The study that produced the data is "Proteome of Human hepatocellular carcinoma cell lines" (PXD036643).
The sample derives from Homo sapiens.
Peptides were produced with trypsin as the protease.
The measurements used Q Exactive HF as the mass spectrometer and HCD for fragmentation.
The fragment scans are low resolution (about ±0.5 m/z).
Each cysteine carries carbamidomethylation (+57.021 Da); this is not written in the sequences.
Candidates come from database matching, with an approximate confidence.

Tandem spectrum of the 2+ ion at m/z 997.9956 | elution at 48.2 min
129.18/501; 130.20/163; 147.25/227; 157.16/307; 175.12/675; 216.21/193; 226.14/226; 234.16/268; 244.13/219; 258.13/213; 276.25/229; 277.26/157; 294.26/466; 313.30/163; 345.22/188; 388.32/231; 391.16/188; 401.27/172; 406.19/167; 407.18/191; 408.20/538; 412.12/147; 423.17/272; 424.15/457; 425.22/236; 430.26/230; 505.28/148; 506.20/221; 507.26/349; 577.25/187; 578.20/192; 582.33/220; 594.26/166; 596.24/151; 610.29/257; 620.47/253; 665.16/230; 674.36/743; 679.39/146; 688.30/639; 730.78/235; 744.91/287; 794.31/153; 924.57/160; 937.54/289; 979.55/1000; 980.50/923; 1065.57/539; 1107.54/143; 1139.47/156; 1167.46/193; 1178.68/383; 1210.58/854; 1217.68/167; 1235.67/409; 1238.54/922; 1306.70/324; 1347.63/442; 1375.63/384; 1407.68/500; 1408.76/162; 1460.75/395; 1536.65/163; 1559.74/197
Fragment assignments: no assignments
Peptide matches: not identified
Measured neutral mass: 1993.977 Da